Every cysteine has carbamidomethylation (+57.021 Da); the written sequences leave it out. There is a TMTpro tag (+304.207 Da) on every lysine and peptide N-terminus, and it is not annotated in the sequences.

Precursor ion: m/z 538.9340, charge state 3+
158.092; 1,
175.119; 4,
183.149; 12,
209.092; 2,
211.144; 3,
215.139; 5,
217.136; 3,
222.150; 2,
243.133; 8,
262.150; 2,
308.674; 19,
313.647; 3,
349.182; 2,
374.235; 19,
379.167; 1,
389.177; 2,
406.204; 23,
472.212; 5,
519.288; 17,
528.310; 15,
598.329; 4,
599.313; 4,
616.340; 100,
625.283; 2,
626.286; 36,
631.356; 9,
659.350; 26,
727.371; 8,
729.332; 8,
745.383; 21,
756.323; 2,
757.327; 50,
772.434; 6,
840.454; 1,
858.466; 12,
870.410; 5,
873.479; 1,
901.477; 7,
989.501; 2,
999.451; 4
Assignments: 175.12 y_1 +R | 262.15 y_2 +S | 349.18 y_3 +S | 406.20 y_4 +G | 519.29 y_5 +L | 616.34 y_6 +P | 308.67 y_6^2+ | 745.38 y_7 +E | 858.47 y_8 +L | 989.50 y_9 +M | 472.21 b_1 +S[+79.9663] | 626.29 b_3 +PG | 757.33 b_4 +M | 870.41 b_5 +L | 999.45 b_6 +E | 158.09 y_1-NH3 | 389.18 y_4-NH3 | 598.33 y_6-H2O | 599.31 y_6-NH3 | 727.37 y_7-H2O | 840.45 y_8-H2O | 528.31 b_3-H3PO4 | 659.35 b_4-H3PO4 | 772.43 b_5-H3PO4 | 901.48 b_6-H3PO4 | 729.33 a_4 | 183.15 internal-PL-CO | 211.14 internal-PL | 215.14 internal-LE-CO | 243.13 internal-LE
Interpretation: S[+79.9663]PGMLEPLGSSR (confidence 99%)
Modified residues: phosphorylation on S1 | Calculated mass: 1613.7809 Da | Precursor mass error: -0.5 ppm | Intensity explained: 90% | Bonds covered: 10 of 11 | From protein: Serine/arginine repetitive matrix protein 2 (SRRM2, Q9UQ35) | Residues: 2132-2143 | Measured neutral mass: 1613.780 Da | Order taken from the database: P2-G3

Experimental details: The sample material stems from Homo sapiens. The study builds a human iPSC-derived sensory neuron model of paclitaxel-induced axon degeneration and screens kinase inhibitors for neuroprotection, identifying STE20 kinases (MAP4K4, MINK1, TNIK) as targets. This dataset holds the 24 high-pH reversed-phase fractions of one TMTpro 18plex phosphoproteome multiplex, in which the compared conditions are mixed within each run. The sample: run type: fraction series; extract: Fe-NTA phosphopeptide enrichment; fraction: 16. Peptides were produced with trypsin as the protease. Instrument and fragmentation method: Orbitrap Ascend, HCD.